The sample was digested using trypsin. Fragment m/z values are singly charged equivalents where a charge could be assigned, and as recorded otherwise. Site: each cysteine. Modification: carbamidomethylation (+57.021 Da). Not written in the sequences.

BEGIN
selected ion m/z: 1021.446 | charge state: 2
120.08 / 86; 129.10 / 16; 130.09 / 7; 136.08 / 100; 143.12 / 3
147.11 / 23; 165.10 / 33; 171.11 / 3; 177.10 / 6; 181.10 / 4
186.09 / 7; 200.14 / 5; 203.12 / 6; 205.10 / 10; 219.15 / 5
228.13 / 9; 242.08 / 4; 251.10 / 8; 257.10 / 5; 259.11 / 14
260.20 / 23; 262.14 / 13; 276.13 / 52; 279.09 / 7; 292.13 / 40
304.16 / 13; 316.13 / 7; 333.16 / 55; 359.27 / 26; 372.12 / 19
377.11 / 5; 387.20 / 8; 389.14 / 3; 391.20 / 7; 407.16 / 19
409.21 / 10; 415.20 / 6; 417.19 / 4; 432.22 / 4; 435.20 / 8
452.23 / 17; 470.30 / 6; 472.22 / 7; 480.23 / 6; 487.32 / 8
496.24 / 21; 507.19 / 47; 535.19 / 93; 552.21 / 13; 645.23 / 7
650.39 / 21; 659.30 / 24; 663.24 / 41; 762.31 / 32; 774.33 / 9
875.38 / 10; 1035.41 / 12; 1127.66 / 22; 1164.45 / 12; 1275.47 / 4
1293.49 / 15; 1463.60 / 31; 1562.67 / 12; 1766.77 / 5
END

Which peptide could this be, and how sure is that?
FQGFVGLEECTDYSFDK (confident)

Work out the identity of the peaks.
ion	m/z
imm. Y	136.08
imm. F	120.08
b3	333.16
b2	276.13
y12	1463.60
y5	659.30
y1	147.11
y4	496.24
a4	452.23
y1-H2O	129.10
y10	1293.49
b2-NH3	259.11
internal-GFV	304.16
y2	262.14
y9	1164.45
y8	1035.41
y13	1562.67
y7	875.38
internal-GF	205.10
y3	409.21
y6	774.33
internal-YS	251.10
y3-H2O	391.20
b3-NH3	316.13
y1-NH3	130.09
internal-QG	186.09
internal-GF-CO	177.10
b4	480.23
y15	1766.77
internal-CTD	377.11
y10-H2O	1275.47
internal-QGFV	432.22
internal-GL-CO	143.12
internal-GL	171.11